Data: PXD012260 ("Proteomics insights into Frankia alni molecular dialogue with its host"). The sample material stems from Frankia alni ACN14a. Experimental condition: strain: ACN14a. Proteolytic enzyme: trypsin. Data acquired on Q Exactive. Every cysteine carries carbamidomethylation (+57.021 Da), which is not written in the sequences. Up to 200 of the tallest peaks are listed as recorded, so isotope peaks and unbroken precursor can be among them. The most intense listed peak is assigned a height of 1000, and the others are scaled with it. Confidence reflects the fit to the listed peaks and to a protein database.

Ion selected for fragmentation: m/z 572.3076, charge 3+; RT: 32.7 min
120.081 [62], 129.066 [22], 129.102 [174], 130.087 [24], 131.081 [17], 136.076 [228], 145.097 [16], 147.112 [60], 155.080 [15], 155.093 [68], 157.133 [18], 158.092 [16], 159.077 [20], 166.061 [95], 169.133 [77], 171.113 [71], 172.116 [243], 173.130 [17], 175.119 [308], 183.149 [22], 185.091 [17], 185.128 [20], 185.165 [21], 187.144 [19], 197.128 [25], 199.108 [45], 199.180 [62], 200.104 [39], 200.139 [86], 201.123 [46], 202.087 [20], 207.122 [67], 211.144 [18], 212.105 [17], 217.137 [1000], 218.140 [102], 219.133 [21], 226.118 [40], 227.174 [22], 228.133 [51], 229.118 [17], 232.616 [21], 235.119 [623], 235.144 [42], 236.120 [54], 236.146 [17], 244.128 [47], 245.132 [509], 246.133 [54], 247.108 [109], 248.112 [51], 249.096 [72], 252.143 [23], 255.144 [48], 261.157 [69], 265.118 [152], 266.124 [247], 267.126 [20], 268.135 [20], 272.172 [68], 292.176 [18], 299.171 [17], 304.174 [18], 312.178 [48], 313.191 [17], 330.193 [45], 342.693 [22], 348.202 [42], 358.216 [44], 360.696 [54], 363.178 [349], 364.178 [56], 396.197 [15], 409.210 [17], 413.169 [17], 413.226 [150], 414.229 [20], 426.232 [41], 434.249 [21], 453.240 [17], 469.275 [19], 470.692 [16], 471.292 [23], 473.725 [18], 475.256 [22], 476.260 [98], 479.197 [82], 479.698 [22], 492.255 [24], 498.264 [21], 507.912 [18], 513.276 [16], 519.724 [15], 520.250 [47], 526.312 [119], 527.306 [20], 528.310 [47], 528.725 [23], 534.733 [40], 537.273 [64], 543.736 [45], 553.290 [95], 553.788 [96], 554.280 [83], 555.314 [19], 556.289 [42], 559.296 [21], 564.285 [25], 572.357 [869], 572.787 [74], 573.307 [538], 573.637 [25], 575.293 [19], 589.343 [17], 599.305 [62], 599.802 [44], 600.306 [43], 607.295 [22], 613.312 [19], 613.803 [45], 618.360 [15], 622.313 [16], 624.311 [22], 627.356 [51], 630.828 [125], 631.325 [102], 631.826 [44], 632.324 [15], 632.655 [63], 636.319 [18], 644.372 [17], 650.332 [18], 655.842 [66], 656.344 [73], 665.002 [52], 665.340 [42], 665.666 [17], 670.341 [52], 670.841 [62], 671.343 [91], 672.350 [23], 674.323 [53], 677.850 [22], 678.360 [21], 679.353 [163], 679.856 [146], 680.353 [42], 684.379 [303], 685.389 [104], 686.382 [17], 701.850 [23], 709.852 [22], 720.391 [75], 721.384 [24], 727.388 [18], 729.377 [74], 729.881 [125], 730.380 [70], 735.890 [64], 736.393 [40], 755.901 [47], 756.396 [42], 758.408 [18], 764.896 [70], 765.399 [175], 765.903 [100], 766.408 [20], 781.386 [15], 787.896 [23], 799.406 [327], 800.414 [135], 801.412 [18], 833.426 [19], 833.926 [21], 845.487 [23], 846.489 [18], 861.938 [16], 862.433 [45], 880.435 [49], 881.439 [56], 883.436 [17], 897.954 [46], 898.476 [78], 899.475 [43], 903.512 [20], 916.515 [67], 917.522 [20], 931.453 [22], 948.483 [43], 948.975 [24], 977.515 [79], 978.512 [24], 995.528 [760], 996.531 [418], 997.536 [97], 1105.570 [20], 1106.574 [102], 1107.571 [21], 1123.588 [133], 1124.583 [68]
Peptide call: MLLPHQPVDGTLTHR [confident, 99%]
Modifications: none
Share of listed intensity explained: 55%
Cleavages seen: 13 of 14
Observed mass: 1713.901 Da
Stretches of unproven order: M1-L2
Matched peaks: y1 (175.119), y2 (312.178), y3 (413.226), y4 (526.312), y5 (627.356), y6 (684.379), y6²⁺ (342.693), y7 (799.406), y8 (898.476), y9 (995.528), y9²⁺ (498.264), y10 (1123.588), y11²⁺ (630.828), y12²⁺ (679.353), y12³⁺ (453.240), y13²⁺ (735.890), b2 (245.132), b3 (358.216), b6 (720.391), b6²⁺ (360.696), b8 (916.515), y1-NH3 (158.092), y3-NH3 (396.197), y4-NH3²⁺ (255.144), y9-H2O (977.515), y10-H2O (1105.570), y10-H2O²⁺ (553.290), y10-NH3²⁺ (553.788), y11-NH3²⁺ (622.313), y12-H2O²⁺ (670.341), y12-NH3²⁺ (670.841), y13-NH3²⁺ (727.388), a2 (217.137), int(GT-CO) (131.081), int(GT) (159.077), int(PV-CO) (169.133), int(LP-CO) (183.149), int(PV) (197.128), int(LL-CO) (199.180), int(PH-CO) (207.122), int(LP) (211.144), int(QP) (226.118), int(LL) (227.174), int(PH) (235.119), int(HQ) (266.124), int(LPH) (348.202), int(PHQ) (363.178), int(LPHQ) (476.260), int(PHQPV) (559.296), int(PHQPVD) (674.323), a2 isotope (218.140), int(PH) isotope (236.120), b2 isotope (246.133), int(HQ) isotope (267.126), int(PHQ) isotope (364.178), y3 isotope (414.229), y11²⁺ isotope (631.325), y11²⁺ 2nd isotope (631.826), y11²⁺ 3rd isotope (632.324), y12-NH3²⁺ isotope (671.343), y12²⁺ isotope (679.856), y12²⁺ 2nd isotope (680.353), y13²⁺ isotope (736.393), y7 isotope (800.414), y7 2nd isotope (801.412), y8 isotope (899.475), b8 isotope (917.522), y9-H2O isotope (978.512), y9 isotope (996.531), y9 2nd isotope (997.536), y10 isotope (1124.583)